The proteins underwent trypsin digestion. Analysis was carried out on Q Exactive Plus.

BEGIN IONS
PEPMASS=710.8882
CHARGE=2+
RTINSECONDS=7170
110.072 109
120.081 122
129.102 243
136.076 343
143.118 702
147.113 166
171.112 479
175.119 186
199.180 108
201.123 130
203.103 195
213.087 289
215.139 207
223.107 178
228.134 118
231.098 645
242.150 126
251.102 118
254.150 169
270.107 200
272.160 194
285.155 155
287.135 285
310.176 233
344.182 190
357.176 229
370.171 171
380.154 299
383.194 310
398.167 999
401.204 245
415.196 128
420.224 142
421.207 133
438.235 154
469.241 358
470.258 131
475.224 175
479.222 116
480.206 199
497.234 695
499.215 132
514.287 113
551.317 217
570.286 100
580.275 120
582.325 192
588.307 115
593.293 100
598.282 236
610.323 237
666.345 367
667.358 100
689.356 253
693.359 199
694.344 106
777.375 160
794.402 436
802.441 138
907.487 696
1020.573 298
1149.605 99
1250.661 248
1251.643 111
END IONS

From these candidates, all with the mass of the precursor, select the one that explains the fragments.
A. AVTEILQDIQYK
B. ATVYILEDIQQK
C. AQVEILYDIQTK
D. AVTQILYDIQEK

Result: A, AVTEILQDIQYK. Totals of matched b and y ions: 14 for A, 3 for B, 1 for C and 5 for D.

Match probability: 99%
Fragment annotation: 129.102 (y1-H2O), 136.076 (imm. Y), 143.118 (a2), 147.113 (y1), 171.112 (b2), 254.150 (b3-H2O), 272.160 (b3), 310.176 (y2), 344.182 (int. TEI), 357.176 (int. LQD), 383.194 (b4-H2O), 401.204 (b4), 420.224 (y3-H2O), 421.207 (y3-NH3), 438.235 (y3), 470.258 (int. ILQD), 514.287 (b5), 551.317 (y4), 666.345 (y5), 777.375 (y6-NH3), 794.402 (y6), 907.487 (y7), 1020.573 (y8), 1149.605 (y9), 1250.661 (y10)